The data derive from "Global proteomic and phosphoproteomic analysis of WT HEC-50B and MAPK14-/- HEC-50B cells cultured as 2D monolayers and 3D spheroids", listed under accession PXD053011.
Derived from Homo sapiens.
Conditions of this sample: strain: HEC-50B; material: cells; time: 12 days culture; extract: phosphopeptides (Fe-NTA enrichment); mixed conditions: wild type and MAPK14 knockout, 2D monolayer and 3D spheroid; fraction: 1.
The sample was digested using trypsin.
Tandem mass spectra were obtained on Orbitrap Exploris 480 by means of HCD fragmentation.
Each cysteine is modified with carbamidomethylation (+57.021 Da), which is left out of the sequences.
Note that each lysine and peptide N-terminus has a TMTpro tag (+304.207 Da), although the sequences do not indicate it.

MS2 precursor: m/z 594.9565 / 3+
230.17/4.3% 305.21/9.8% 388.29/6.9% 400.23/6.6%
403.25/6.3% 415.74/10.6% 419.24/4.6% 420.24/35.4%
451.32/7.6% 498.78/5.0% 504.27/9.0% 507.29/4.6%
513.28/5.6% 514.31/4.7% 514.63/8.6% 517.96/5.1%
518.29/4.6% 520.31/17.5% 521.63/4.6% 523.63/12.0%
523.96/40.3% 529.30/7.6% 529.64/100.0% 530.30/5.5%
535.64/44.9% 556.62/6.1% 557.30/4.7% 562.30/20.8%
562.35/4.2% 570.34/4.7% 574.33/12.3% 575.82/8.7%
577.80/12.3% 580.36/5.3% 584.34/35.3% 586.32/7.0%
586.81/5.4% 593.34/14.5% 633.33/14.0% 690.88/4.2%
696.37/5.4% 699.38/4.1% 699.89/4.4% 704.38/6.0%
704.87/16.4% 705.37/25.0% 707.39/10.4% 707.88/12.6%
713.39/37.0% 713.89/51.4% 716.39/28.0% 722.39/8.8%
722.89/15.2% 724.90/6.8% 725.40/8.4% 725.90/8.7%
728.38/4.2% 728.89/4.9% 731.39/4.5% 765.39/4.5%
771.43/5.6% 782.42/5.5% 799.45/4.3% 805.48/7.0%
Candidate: DHS(+79.97)RS(+79.97)REK
Estimated confidence: highly likely
Modifications: phosphorylation on S3 and phosphorylation on S5; Formula: C55[13C]14H119N19[15N]4O27P2; Theoretical neutral mass: 1781.8472 Da; Mass error: +0.3 ppm; Explained intensity: 16%; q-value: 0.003; Protein: Cleavage and polyadenylation specificity factor subunit 6 (CPSF6, Q16630); Position in protein: 498-505; Taxon: Homo sapiens; Measured neutral mass: 1781.848 Da; Stretches of unproven order: S3-R6
Fragment assignments:
230.17/4.3%(unassigned) 305.21/9.8%(intact tag) 388.29/6.9%(unassigned) 400.23/6.6%(unassigned)
403.25/6.3%(y4-H3PO4++) 415.74/10.6%(unassigned) 419.24/4.6%(unassigned) 420.24/35.4%(b1)
451.32/7.6%(y1) 498.78/5.0%(unassigned) 504.27/9.0%(unassigned) 507.29/4.6%(unassigned)
513.28/5.6%(unassigned) 514.31/4.7%(unassigned) 514.63/8.6%(unassigned) 517.96/5.1%(unassigned)
518.29/4.6%(unassigned) 520.31/17.5%(unassigned) 521.63/4.6%(unassigned) 523.63/12.0%(unassigned)
523.96/40.3%(unassigned) 529.30/7.6%(a2) 529.64/100.0%(unassigned) 530.30/5.5%(unassigned)
535.64/44.9%(unassigned) 556.62/6.1%(unassigned) 557.30/4.7%(b2) 562.30/20.8%(p-H3PO4+++)
562.35/4.2%(y2-H2O) 570.34/4.7%(unassigned) 574.33/12.3%(unassigned) 575.82/8.7%(unassigned)
577.80/12.3%(unassigned) 580.36/5.3%(y2) 584.34/35.3%(unassigned) 586.32/7.0%(unassigned)
586.81/5.4%(unassigned) 593.34/14.5%(unassigned) 633.33/14.0%(y7-H3PO4++) 690.88/4.2%(unassigned)
696.37/5.4%(unassigned) 699.38/4.1%(unassigned) 699.89/4.4%(unassigned) 704.38/6.0%(unassigned)
704.87/16.4%(unassigned) 705.37/25.0%(unassigned) 707.39/10.4%(unassigned) 707.88/12.6%(unassigned)
713.39/37.0%(unassigned) 713.89/51.4%(unassigned) 716.39/28.0%(unassigned) 722.39/8.8%(unassigned)
722.89/15.2%(unassigned) 724.90/6.8%(unassigned) 725.40/8.4%(unassigned) 725.90/8.7%(unassigned)
728.38/4.2%(unassigned) 728.89/4.9%(unassigned) 731.39/4.5%(unassigned) 765.39/4.5%(unassigned)
771.43/5.6%(unassigned) 782.42/5.5%(b4-H3PO4) 799.45/4.3%(unassigned) 805.48/7.0%(y4-H3PO4)